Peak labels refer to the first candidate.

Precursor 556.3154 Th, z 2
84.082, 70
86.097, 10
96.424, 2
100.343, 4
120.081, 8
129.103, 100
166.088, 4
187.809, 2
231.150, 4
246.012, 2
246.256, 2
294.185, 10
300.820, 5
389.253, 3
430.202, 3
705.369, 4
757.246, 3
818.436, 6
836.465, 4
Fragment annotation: 84.082 -> K-NH3 immonium | 86.097 -> L/I immonium | 120.081 -> F immonium | 166.088 -> y1 | 294.185 -> y2 | 389.253 -> b3 | 705.369 -> b6 | 818.436 -> b7 | 836.465 -> y7
Ranking:
  KFLDSNIKF (confidence 0.99)
Error: +8.0 ppm | Backbone bonds with an ion: 5 of 8 | Neutral mass: 1110.616 Da | Residues the ladder does not order: K1-F2, D4-N6

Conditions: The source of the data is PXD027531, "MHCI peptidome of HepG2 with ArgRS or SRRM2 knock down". The sample under study is from Homo sapiens. Recorded for this sample: strain: HepG2; material: cells; genotype: non-targeting control shRNA; extract: MHC class I-bound peptides. Proteolytic digestion was not part of the sample preparation. Which instrument and fragmentation? Q Exactive HF and HCD.